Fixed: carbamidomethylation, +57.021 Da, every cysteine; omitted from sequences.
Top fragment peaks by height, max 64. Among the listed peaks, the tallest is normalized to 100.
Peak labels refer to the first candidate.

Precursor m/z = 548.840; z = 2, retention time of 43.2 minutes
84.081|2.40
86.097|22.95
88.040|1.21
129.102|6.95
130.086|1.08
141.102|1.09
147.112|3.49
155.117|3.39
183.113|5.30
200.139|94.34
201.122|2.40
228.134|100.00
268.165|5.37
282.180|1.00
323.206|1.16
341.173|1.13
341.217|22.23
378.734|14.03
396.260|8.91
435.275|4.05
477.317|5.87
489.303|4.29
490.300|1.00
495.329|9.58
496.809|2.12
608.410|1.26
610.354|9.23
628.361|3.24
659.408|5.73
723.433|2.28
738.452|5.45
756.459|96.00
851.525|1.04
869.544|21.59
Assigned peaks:
- 84.08: immonium K-NH3
- 86.10: immonium L/I
- 88.04: immonium D
- 129.10: y1-H2O
- 130.09: y1-NH3
- 147.11: y1
- 200.14: a2
- 228.13: b2
- 268.17: internal-IPG
- 323.21: b3-H2O
- 341.22: b3
- 378.73: y7++
- 396.26: internal-PGIK
- 435.28: y8++
- 489.30: y4
- 495.33: internal-PGIKV
- 610.35: internal-PGIKVD
- 659.41: y6
- 738.45: y7-H2O
- 756.46: y7
- 851.53: y8-H2O
- 869.54: y8
Top candidate: NIIPGIKVDK
Certainty: 0.99
Modified residues: none
Formula: C50H89N13O14
Bond coverage: 5 of 9
Protein: Fructose-bisphosphate aldolase (100118253, A0A7M7Q3V4)
Protein positions: 104-113
Neutral mass: 1095.665 Da
Residues whose order the peaks leave open: N1-I2, G5-I6, K7-D9

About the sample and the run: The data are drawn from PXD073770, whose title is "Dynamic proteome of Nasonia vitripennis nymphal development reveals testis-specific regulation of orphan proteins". The sample was taken from Nasonia vitripennis. Digestion of the proteins employed trypsin. The instrument was Q Exactive HF.